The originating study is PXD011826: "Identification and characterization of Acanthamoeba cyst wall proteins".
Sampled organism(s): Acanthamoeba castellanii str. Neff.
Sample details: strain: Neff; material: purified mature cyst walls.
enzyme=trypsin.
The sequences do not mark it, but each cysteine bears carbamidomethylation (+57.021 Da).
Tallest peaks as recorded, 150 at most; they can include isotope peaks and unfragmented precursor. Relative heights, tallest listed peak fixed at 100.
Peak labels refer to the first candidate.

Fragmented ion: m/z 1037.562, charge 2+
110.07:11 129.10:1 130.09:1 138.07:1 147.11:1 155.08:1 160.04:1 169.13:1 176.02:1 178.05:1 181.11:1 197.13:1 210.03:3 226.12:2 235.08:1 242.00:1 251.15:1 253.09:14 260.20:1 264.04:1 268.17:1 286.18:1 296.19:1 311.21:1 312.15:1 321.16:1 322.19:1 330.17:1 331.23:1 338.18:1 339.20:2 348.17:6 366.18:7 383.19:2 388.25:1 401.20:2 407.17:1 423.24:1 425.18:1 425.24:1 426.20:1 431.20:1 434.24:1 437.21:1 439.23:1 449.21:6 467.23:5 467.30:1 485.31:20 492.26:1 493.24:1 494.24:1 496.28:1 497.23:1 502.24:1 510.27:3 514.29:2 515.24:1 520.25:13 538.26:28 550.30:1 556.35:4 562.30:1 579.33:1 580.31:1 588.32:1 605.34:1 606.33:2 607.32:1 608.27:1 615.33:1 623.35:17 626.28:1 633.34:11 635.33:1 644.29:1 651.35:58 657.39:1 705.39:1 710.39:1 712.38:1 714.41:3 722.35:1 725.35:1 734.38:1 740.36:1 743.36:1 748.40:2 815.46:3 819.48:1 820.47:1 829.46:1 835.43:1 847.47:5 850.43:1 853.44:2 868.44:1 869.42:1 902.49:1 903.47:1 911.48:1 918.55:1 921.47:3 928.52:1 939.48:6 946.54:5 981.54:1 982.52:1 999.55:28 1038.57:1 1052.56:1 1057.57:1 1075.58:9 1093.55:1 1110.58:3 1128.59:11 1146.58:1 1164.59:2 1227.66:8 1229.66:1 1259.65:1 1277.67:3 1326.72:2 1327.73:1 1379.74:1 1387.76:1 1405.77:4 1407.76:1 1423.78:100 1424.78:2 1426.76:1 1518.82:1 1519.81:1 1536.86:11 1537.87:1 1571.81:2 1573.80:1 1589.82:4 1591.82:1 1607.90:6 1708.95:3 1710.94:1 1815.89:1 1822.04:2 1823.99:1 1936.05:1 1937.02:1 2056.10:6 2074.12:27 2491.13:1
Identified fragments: 147.11 y(1)+, 260.20 y(2)+, 331.23 y(3)+, 388.25 y(4)+, 485.31 y(5)+, 556.35 y(6)+, 657.39 y(7)+, 714.41 y(8)+, 815.46 y(9)+, 902.49 y(10)+, 999.55 y(11)+, 1128.59 y(12)+, 1227.66 y(13)+, 1326.72 y(14)+, 1423.78 y(15)+, 1536.86 y(16)+, 1607.90 y(17)+, 1708.95 y(18)+, 1822.04 y(19)+, 253.09 b(2)+, 366.18 b(3)+, 467.23 b(4)+, 538.26 b(5)+, 651.35 b(6)+, 748.40 b(7)+, 847.47 b(8)+, 946.54 b(9)+, 1075.58 b(10)+, 1259.65 b(12)+, 1589.82 b(16)+, 129.10 y(1)-H2O+, 130.09 y(1)-NH3+, 981.54 y(11)-H2O+, 982.52 y(11)-NH3+, 1110.58 y(12)-H2O+, 1405.77 y(15)-H2O+, 235.08 b(2)-H2O+, 348.17 b(3)-H2O+, 449.21 b(4)-H2O+, 520.25 b(5)-H2O+, 633.34 b(6)-H2O+, 829.46 b(8)-H2O+, 928.52 b(9)-H2O+, 1057.57 b(10)-H2O+, 1571.81 b(16)-H2O+, 338.18 a(3)+, 439.23 a(4)+, 510.27 a(5)+, 623.35 a(6)+, 819.48 a(8)+, 918.55 a(9)+, 2074.12 parent+, 155.08 int. PG, 169.13 int. PV-CO, 197.13 int. PV, 226.12 int. APG, 268.17 int. LTA-H2O, 286.18 int. LTA, 296.19 int. PVV, 312.15 int. DLT-H2O, 330.17 int. DLT, 339.20 int. PGAI, 401.20 int. DLTA, 425.24 int. PVVE, 110.07 immonium H, 1424.78 y(15)+ isotope, 1537.87 y(16)+ isotope
ID: HDLTALPVVEPSTGTAPGAIK
Estimated probability: 99%
Modifications: none
Calculated monoisotopic mass: 2073.1106 Da
Backbone bonds with an ion: 19 of 20
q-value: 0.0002
Order not fixed by the main ion series: H1-D2